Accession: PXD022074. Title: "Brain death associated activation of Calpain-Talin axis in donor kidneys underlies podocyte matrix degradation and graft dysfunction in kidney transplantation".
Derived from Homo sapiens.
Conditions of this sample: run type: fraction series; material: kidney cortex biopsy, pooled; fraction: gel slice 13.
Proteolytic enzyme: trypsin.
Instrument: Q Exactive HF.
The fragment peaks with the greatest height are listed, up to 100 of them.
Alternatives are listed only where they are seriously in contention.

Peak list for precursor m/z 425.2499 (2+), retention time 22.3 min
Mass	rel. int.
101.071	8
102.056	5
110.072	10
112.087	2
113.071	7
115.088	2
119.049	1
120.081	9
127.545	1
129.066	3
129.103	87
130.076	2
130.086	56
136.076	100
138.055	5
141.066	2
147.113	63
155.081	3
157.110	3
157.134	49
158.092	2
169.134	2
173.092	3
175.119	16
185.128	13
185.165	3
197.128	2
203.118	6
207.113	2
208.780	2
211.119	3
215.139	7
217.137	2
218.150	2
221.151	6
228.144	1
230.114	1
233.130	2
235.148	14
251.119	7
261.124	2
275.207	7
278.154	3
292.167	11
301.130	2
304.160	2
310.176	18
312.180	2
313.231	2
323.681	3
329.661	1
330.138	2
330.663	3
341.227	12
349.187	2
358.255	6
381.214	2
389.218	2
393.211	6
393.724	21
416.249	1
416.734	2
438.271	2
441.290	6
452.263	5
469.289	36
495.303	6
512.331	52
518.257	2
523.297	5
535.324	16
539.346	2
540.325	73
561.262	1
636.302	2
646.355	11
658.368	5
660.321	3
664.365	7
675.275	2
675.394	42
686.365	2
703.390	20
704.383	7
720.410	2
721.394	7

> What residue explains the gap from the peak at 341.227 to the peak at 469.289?
gap=128.062; residue=glutamine (Q); residue mass=128.059

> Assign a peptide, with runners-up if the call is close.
{"RALQAYK": "probable"}

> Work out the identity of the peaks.
147.113 = y_1 +K, 310.176 = y_2 +Y, 381.214 = y_3 +A, 228.144 = b_2 +RA, 341.227 = b_3 +L, 469.289 = b_4 +Q, 235.148 = b_4²⁺, 540.325 = b_5 +A, 703.390 = b_6 +Y, 129.103 = y_1-H2O, 130.086 = y_1-NH3, 292.167 = y_2-H2O, 211.119 = b_2-NH3, 452.263 = b_4-NH3, 523.297 = b_5-NH3, 686.365 = b_6-NH3, 313.231 = a_3, 441.290 = a_4, 512.331 = a_5, 675.394 = a_6, 416.249 = precursor-H2O²⁺, 416.734 = precursor-NH3²⁺, 157.134 = int AL-CO, 185.128 = int AL, 101.071 = immonium Q, 112.087 = immonium R-NH3, 136.076 = immonium Y

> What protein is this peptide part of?
Serine hydroxymethyltransferase, cytosolic (SHMT1, P34896), residues 99 to 105.

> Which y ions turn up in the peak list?
y1, y2 and y3.